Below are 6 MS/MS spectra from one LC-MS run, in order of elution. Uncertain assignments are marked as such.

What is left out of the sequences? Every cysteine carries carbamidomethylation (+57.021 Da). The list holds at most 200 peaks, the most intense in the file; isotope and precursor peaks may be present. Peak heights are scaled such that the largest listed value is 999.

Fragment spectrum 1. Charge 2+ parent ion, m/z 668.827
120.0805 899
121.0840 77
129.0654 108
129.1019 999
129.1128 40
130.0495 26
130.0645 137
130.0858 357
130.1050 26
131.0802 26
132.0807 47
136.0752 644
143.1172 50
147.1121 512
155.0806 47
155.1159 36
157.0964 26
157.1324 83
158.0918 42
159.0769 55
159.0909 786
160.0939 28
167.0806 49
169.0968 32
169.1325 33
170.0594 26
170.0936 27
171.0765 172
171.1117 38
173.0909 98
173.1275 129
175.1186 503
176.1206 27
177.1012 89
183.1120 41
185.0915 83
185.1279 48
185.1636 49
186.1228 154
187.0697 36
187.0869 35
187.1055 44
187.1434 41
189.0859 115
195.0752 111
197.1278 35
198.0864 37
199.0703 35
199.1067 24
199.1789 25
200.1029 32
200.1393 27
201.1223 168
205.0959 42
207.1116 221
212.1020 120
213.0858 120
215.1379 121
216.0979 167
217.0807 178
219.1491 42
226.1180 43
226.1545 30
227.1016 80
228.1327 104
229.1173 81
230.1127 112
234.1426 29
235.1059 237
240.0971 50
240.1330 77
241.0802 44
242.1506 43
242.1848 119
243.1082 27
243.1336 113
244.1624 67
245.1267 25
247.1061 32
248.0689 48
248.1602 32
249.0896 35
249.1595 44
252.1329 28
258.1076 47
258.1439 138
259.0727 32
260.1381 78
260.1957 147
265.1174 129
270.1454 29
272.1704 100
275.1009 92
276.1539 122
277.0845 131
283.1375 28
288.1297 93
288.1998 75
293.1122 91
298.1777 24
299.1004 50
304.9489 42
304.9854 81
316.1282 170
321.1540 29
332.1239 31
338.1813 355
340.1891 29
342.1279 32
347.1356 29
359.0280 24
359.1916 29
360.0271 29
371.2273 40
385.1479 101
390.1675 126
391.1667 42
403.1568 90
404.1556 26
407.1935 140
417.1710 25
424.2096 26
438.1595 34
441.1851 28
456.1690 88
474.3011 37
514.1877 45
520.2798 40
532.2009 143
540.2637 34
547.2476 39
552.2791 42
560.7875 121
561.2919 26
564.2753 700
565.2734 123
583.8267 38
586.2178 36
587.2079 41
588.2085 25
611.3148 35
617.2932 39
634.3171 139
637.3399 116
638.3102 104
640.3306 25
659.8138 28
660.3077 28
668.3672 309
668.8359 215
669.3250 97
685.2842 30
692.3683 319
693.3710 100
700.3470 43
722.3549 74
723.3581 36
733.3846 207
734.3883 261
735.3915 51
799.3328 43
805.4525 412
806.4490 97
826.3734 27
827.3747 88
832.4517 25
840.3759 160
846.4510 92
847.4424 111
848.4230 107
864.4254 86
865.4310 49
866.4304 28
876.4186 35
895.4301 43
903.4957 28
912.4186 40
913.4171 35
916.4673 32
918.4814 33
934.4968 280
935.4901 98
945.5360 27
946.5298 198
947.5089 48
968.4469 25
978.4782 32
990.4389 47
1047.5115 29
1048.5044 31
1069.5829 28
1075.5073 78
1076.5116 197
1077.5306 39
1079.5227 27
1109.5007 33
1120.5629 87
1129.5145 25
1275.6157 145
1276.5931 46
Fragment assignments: [(175.1186, "y1"), (338.1813, "y2"), (564.2753, "y4"), (692.3683, "y5"), (805.4525, "y6"), (934.4968, "y7"), (1120.5629, "y8"), (560.7875, "y8 2+"), (611.3148, "y9 2+"), (217.0807, "b2"), (403.1568, "b3"), (532.2009, "b4"), (158.0918, "y1-NH3"), (321.1540, "y2-NH3"), (547.2476, "y4-NH3"), (916.4673, "y7-H2O"), (552.2791, "y8-NH3 2+"), (199.0703, "b2-H2O"), (385.1479, "b3-H2O"), (514.1877, "b4-H2O"), (189.0859, "a2"), (659.8138, "prec-H2O 2+"), (371.2273, "int(ELK)"), (129.1128, "immonium R"), (136.0752, "immonium Y"), (159.0909, "immonium W"), (160.0939, "immonium W isotope"), (176.1206, "y1 isotope"), (561.2919, "y8 2+ isotope"), (565.2734, "y4 isotope"), (693.3710, "y5 isotope"), (806.4490, "y6 isotope")]
First choice: N[Deamidated]TWELKPEYR
Match confidence: near certain, 98%
Other contenders: n/a
Calculated monoisotopic mass: 1335.6459 Da
Bonds covered: 8 of 9
Measured neutral mass: 1335.639 Da
Residues the ladder does not order: P7-E8

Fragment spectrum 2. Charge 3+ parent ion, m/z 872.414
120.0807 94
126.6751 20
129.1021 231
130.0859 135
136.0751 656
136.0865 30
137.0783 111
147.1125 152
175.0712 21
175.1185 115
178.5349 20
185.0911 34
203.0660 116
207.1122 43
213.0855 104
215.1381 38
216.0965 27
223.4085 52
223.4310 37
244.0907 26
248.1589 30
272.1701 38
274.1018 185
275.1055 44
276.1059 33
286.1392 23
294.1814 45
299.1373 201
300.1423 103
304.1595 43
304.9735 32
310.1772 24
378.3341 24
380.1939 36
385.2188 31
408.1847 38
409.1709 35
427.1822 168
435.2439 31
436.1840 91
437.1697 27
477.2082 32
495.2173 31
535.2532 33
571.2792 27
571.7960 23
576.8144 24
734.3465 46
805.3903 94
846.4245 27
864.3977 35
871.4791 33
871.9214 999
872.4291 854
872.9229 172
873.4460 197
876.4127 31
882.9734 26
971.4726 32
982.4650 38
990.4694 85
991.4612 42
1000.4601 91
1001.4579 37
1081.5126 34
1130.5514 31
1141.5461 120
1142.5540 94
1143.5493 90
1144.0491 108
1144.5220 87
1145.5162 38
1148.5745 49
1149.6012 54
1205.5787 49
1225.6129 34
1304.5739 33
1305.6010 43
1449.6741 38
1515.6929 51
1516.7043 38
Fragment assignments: [(147.1125, "y1"), (436.1840, "y3"), (535.2532, "y4"), (734.3465, "y6"), (805.3903, "y7"), (876.4127, "y8"), (990.4694, "y9"), (1515.6929, "y14"), (1000.4601, "b10"), (129.1021, "y1-H2O"), (130.0859, "y1-NH3"), (982.4650, "b10-H2O"), (1081.5126, "b11-H2O"), (286.1392, "int(LDG)"), (427.1822, "int(PDVD)"), (1001.4579, "b10 isotope"), (1516.7043, "y14 isotope")]
First choice: TANQTLDGQAVPDVDVNAAAQVCEK as its M+1 isotope
Match confidence: very likely, 90%
Other contenders: n/a
Calculated monoisotopic mass: 2613.2341 Da
Bonds covered: 9 of 24
Measured neutral mass: 2614.220 Da (M+1 peak)
Residues the ladder does not order: T1-A10, P12-V16, A20-Q21, C23-E24

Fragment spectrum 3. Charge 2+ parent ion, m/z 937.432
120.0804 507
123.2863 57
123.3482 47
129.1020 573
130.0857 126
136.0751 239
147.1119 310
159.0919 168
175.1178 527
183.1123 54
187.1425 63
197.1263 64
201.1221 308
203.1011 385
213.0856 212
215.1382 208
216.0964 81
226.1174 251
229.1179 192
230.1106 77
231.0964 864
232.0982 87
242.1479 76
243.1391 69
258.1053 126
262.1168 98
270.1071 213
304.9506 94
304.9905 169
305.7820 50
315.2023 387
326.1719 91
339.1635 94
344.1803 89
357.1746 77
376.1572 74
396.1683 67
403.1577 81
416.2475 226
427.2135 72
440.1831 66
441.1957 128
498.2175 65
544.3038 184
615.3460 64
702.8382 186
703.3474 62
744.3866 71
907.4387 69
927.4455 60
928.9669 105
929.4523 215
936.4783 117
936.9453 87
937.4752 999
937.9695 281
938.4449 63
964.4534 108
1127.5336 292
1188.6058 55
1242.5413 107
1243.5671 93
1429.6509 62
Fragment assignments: [(147.1119, "y1"), (315.2023, "y3"), (416.2475, "y4"), (544.3038, "y6"), (615.3460, "y7"), (744.3866, "y8"), (907.4387, "y9"), (1127.5336, "y11"), (1242.5413, "y12"), (231.0964, "b2"), (344.1803, "b3"), (129.1020, "y1-H2O"), (130.0857, "y1-NH3"), (201.1221, "y2-NH3"), (213.0856, "b2-H2O"), (326.1719, "b3-H2O"), (427.2135, "b4-H2O"), (203.1011, "a2"), (187.1425, "int(LT-CO)"), (197.1263, "int(LT-H2O)"), (215.1382, "int(LT)"), (230.1106, "int(GAT)"), (258.1053, "int(EAG)"), (403.1577, "int(TWD)"), (136.0751, "immonium Y"), (159.0919, "immonium W"), (232.0982, "b2 isotope")]
First choice: TELTWDYGYEAGATPAK as its M+1 isotope
Match confidence: near certain, 99%
Other contenders: n/a
Calculated monoisotopic mass: 1871.8578 Da
Bonds covered: 11 of 16
Measured neutral mass: 1872.849 Da (M+1 peak)
Residues the ladder does not order: T1-E2, T4-W5, Y7-G8, G12-A13, P15-A16

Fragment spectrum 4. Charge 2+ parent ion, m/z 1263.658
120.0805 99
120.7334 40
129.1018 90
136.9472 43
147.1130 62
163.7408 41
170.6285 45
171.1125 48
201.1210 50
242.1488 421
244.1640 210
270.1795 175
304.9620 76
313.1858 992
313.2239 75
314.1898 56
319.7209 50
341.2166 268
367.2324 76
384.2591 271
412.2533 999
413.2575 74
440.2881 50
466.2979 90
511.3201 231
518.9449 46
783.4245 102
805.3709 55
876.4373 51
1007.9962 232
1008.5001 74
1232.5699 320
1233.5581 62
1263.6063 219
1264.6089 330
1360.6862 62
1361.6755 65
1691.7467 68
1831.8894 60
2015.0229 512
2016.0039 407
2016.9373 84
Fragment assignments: [(147.1130, "y1"), (244.1640, "y2"), (1232.5699, "y11"), (1360.6862, "y12"), (1691.7467, "y15"), (1007.9962, "y18 2+"), (242.1488, "b3"), (313.1858, "b4"), (412.2533, "b5"), (511.3201, "b6"), (129.1018, "y1-H2O"), (384.2591, "a5"), (171.1125, "int(AV)"), (201.1210, "int(LS)"), (270.1795, "int(VAV)"), (341.2166, "int(AVAV)"), (367.2324, "int(AVVP)"), (314.1898, "b4 isotope"), (413.2575, "b5 isotope"), (1008.5001, "y18 2+ isotope")]
First choice: AAVAVVPLLSEDKPVTMSETENPK as its M+1 isotope
Match confidence: very likely, 90%
Other contenders: n/a
Calculated monoisotopic mass: 2524.3095 Da
Bonds covered: 9 of 23
Measured neutral mass: 2525.301 Da (M+1 peak)
Residues the ladder does not order: A1-V3, P7-L9, S10-D12, P14-N22

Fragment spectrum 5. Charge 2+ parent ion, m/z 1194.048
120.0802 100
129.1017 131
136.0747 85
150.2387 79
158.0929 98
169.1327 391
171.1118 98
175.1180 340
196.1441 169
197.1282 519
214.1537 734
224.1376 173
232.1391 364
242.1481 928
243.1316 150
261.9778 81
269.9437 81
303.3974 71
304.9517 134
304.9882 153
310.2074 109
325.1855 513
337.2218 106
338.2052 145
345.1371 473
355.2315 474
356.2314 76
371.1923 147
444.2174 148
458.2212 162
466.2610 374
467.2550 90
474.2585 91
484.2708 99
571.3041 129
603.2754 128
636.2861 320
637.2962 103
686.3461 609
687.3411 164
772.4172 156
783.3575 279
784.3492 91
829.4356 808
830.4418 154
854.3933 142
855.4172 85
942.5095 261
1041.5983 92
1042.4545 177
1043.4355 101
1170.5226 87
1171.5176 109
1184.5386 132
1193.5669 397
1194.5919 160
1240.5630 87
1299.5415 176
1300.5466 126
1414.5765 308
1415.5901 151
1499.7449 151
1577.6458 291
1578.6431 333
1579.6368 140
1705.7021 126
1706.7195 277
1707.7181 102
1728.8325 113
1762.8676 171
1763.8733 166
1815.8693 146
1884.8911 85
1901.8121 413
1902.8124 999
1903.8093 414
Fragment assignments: [(175.1180, "y1"), (232.1391, "y2"), (636.2861, "y6"), (783.3575, "y7"), (854.3933, "y8"), (1042.4545, "y10"), (1170.5226, "y11"), (1299.5415, "y12"), (1414.5765, "y13"), (1577.6458, "y14"), (1705.7021, "y15"), (1901.8121, "y17"), (242.1481, "b2"), (355.2315, "b3"), (484.2708, "b4"), (158.0929, "y1-NH3"), (224.1376, "b2-H2O"), (337.2218, "b3-H2O"), (338.2052, "b3-NH3"), (466.2610, "b4-H2O"), (214.1537, "a2"), (1184.5386, "prec-NH3 2+"), (169.1327, "int(PV-CO)"), (197.1282, "int(PV)"), (243.1316, "int(IE)"), (325.1855, "int(PVQ)"), (603.2754, "int(PVQYD)"), (120.0802, "immonium F"), (136.0747, "immonium Y"), (356.2314, "b3 isotope"), (1171.5176, "y11 isotope"), (1300.5466, "y12 isotope"), (1415.5901, "y13 isotope"), (1578.6431, "y14 isotope"), (1579.6368, "y14 2nd isotope"), (1706.7195, "y15 isotope"), (1707.7181, "y15 2nd isotope"), (1902.8124, "y17 isotope"), (1903.8093, "y17 2nd isotope")]
First choice: QLIEPVQYDEQGMAFSTSEGR as its M+2 isotope
Match confidence: near certain, 99%
Other contenders: n/a
Calculated monoisotopic mass: 2384.0954 Da
Bonds covered: 14 of 20
Measured neutral mass: 2386.081 Da (M+2 peak)
Residues the ladder does not order: Q1-L2, P5-V6, G12-M13, S16-E19

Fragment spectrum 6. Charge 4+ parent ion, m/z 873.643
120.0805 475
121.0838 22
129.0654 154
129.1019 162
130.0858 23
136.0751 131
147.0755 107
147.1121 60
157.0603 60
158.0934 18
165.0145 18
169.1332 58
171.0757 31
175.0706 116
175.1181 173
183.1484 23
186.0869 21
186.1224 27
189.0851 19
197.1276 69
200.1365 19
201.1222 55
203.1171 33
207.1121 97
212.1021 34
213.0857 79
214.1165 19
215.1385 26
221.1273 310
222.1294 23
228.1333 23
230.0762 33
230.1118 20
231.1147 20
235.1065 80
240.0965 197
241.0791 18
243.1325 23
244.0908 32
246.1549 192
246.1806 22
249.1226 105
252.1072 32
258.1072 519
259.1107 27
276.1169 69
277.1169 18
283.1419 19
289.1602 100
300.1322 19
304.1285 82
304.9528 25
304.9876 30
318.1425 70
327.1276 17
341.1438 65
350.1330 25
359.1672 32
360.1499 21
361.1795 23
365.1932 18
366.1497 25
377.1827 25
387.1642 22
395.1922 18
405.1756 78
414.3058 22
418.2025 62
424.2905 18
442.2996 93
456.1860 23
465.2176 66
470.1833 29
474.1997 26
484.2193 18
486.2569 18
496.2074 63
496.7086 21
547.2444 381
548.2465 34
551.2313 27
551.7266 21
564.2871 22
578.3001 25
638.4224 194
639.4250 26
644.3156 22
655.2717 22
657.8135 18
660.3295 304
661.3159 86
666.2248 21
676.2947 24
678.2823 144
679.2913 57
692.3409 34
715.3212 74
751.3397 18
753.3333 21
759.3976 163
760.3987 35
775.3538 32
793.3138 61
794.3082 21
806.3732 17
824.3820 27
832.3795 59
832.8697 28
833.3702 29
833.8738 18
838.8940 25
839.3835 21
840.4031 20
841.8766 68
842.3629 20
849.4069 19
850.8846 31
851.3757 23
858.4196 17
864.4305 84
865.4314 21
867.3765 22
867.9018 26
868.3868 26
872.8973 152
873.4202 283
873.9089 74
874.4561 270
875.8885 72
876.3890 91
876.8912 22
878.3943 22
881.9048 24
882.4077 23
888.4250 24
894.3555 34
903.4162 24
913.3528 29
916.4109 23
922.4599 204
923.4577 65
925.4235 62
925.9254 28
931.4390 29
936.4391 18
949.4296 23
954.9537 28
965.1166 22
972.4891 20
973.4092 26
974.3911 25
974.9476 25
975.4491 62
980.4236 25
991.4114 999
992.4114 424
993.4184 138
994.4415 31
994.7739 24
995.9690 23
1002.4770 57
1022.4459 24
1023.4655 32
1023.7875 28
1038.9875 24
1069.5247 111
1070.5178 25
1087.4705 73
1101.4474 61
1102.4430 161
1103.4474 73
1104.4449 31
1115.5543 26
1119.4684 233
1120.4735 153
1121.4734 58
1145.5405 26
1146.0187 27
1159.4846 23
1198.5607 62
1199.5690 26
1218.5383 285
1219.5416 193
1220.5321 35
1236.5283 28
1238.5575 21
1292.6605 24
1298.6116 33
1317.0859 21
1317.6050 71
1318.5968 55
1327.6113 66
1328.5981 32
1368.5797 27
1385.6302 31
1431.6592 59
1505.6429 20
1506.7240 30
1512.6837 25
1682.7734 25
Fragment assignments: [(175.1181, "y1"), (289.1602, "y2"), (418.2025, "y3"), (547.2444, "y4"), (678.2823, "y5"), (793.3138, "y6"), (894.3555, "y7"), (991.4114, "y8"), (496.2074, "y8 2+"), (1119.4684, "y9"), (1218.5383, "y10"), (1317.6050, "y11"), (1431.6592, "y12"), (841.8766, "y15 2+"), (954.9537, "y17 2+"), (175.0706, "b2"), (276.1169, "b3"), (1298.6116, "b24 2+"), (158.0934, "y1-NH3"), (973.4092, "y8-H2O"), (974.3911, "y8-NH3"), (1101.4474, "y9-H2O"), (1102.4430, "y9-NH3"), (551.2313, "y9-H2O 2+"), (832.8697, "y15-H2O 2+"), (157.0603, "b2-H2O"), (258.1072, "b3-H2O"), (405.1756, "b4-H2O"), (147.0755, "a2"), (171.0757, "int(ST-H2O)"), (186.1224, "int(NV-CO)"), (189.0851, "int(ST)"), (200.1365, "int(VQ-CO)"), (207.1121, "int(FS-CO)"), (214.1165, "int(NV)"), (215.1385, "int(IE-CO)"), (221.1273, "int(TF-CO)"), (228.1333, "int(VQ)"), (230.0762, "int(DN)"), (235.1065, "int(FS)"), (243.1325, "int(IE)"), (244.0908, "int(EN)"), (249.1226, "int(TF)"), (252.1072, "int(NH)"), (350.1330, "int(SFD)"), (365.1932, "int(NHL)"), (366.1497, "int(GGHN)"), (120.0805, "immonium F"), (121.0838, "immonium F isotope"), (222.1294, "int(TF-CO) isotope"), (259.1107, "b3-H2O isotope"), (496.7086, "y8 2+ isotope"), (548.2465, "y4 isotope"), (679.2913, "y5 isotope"), (833.3702, "y15-H2O 2+ isotope"), (833.8738, "y15-H2O 2+ 2nd isotope"), (992.4114, "y8 isotope"), (993.4184, "y8 2nd isotope"), (1103.4474, "y9-NH3 isotope"), (1104.4449, "y9-NH3 2nd isotope"), (1120.4735, "y9 isotope"), (1121.4734, "y9 2nd isotope"), (1219.5416, "y10 isotope"), (1318.5968, "y11 isotope")]
First choice: SSTFSSFDNDIENHLIGGHNVVQPTDMEENR as its M+2 isotope
Match confidence: likely, 80%
Other contenders: SSTFSSFDNDIEN[Deamidated]HLIGGHNVVQPTDMEENR as its M+1 isotope [long shot, 10%]; SSTFSSFDN[Deamidated]DIENHLIGGHNVVQPTDMEENR as its M+1 isotope [long shot, 5%]
Measured neutral mass: 3490.543 Da (M+2 peak)

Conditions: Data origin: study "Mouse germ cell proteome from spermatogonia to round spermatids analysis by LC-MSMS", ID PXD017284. The sample under study is from Mus musculus. Proteolysis: trypsin. Acquisition details: instrument Q Exactive HF, fragmentation HCD.